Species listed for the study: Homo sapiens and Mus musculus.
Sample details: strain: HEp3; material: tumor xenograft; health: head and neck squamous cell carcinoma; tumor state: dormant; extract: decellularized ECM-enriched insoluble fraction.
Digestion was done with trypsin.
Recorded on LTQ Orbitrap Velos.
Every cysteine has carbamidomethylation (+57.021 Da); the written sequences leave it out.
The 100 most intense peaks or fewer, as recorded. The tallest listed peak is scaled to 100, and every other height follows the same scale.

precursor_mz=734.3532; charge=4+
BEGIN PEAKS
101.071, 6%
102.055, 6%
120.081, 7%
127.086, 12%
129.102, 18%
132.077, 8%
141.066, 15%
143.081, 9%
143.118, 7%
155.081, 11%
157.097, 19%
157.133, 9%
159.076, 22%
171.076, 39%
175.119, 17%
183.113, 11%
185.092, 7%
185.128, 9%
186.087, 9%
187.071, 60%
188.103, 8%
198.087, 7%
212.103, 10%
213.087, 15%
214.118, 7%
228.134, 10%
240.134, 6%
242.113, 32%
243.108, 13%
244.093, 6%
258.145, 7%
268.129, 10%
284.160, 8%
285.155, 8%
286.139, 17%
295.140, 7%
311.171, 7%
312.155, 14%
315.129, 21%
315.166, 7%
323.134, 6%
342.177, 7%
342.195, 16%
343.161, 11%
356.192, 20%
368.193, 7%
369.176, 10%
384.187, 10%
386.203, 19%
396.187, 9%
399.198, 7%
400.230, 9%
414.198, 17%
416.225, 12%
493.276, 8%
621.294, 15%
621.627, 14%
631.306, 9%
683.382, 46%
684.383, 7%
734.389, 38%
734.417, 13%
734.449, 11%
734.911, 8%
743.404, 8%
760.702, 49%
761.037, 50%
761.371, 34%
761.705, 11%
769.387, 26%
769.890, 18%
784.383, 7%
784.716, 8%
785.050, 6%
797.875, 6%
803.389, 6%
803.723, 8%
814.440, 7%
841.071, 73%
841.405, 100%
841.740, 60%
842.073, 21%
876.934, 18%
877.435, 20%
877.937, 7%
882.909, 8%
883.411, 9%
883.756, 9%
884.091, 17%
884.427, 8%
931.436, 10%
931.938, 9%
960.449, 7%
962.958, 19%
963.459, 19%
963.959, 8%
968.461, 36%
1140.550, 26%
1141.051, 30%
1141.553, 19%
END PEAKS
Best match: GEVGAP[Oxidation]GAP[Oxidation]GGKGDSGAP[Oxidation]GERGPP[Oxidation]GTAGIP[Oxidation]GAR (confidence 0.35)
Neutral mass: 2933.384 Da
Fragment ions: 841.405 is y28(3+) iso1; 841.071 is y28(3+); 187.071 is b2; 841.740 is y28(3+) iso2; 761.037 is y25(3+) iso1; 760.702 is y25(3+); 761.371 is y25(3+) iso2; 242.113 is GAP[Oxidation] internal; 1141.051 is y25(2+) iso1; 769.387 is y16(2+); 1140.550 is y25(2+); 159.076 is a2; 842.073 is y28(3+) iso3; 877.435 is y19(2+) iso1; 356.192 is P[Oxidation]GGK internal; 386.203 is a5; 963.459 is y21(2+) iso1; 1141.553 is y25(2+) iso2; 962.958 is y21(2+); 769.890 is y16(2+) iso1; 876.934 is y19(2+); 884.091 is y30(3+) iso1; 414.198 is b5; 175.119 is y1; 286.139 is b3; 416.225 is y4; 343.161 is b4; 761.705 is y25(3+) iso3; 268.129 is b3-18; 228.134 is VGA internal; 369.176 is PP[Oxidation]GT internal; 883.756 is y30(3+); 396.187 is b5-18; 803.723 is y27(3+) iso1; 884.427 is y30(3+) iso2; 284.160 is GIP[Oxidation] internal; 963.959 is y21(2+) iso2; 285.155 is y6-17(2+); 784.716 is y26(3+) iso1; 315.166 is a4; 399.198 is y4-17; 877.937 is y19(2+) iso2; 784.383 is y26(3+); 258.145 is a3; 785.050 is y26(3+) iso2; 803.389 is y27(3+); 102.055 is immonium E